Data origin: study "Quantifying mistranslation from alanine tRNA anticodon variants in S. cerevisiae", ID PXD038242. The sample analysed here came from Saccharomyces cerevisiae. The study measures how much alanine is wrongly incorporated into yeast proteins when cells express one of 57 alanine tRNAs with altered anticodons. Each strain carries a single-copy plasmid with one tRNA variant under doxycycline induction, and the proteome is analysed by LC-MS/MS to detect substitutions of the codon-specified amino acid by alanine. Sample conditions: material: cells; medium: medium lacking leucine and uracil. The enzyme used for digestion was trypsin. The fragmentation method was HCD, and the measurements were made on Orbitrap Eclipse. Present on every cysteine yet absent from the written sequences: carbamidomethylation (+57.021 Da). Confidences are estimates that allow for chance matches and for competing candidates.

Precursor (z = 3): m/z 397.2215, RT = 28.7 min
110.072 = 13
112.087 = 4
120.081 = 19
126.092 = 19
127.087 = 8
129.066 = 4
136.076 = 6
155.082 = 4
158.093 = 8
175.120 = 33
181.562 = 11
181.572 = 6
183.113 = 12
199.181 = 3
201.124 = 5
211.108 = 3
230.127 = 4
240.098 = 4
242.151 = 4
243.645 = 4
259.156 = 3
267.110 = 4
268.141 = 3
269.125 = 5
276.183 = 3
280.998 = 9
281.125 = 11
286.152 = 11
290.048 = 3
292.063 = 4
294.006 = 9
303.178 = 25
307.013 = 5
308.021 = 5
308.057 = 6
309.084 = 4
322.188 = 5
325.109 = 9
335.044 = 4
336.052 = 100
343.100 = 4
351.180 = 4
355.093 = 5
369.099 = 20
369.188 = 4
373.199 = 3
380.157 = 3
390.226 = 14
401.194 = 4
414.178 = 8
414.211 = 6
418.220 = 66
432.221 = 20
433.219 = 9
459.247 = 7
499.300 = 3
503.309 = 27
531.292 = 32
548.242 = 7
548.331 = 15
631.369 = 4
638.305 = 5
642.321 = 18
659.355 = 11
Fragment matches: imm R-NH3 = 112.087 | imm F = 120.081 | y1-NH3 = 158.093 | y1 = 175.120 | a2 = 276.183 | y2-NH3 = 286.152 | y2 = 303.178 | a3 = 390.226 | b3-NH3 = 401.194 | y3-H2O = 414.211 | b3 = 418.220 | y3 = 432.221 | y4 = 531.292 | y5-NH3 = 642.321
Putative peptide: RFNIQVEQR (confidence 99%)
PTMs: none | Calculated mass: 1188.6364 Da | Intensity explained: 38% | Cleavages seen: 5 of 8 | Neutral mass: 1188.643 Da